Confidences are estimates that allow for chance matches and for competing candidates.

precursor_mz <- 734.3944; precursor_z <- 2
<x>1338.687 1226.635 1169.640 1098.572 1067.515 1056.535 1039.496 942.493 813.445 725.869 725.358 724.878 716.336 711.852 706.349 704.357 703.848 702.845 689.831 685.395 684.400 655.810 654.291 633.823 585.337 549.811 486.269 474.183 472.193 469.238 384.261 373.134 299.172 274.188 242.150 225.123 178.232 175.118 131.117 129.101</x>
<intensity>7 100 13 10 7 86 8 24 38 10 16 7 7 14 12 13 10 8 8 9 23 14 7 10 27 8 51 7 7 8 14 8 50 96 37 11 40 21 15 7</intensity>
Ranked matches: {"IQGINEEVVPDVR": "near certain"}
Modifications: none; Precursor error: +0.9 ppm; Matched intensity: 68%; Bond coverage: 10 of 12; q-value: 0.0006; Measured neutral mass: 1466.774 Da; Termini: one end was not made by the enzyme; Residues whose order the peaks leave open: I1-Q2, P10-D11
Marked peaks: 175.118 -> y1, 274.188 -> y2, 486.269 -> y4, 585.337 -> y5, 684.400 -> y6, 813.445 -> y7, 942.493 -> y8, 1056.535 -> y9, 1226.635 -> y11, 242.150 -> b2, 299.172 -> b3, 469.238 -> y4-NH3, 1039.496 -> y9-NH3, 225.123 -> b2-NH3, 373.134 -> NEE internal

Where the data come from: The sample was sourced from Pyropia haitanensis. Conditions of this sample: material: thalli; treatment: desiccation to 5% relative water content. Proteolysis: trypsin. MS instrument: Orbitrap Fusion Lumos | fragmentation: HCD.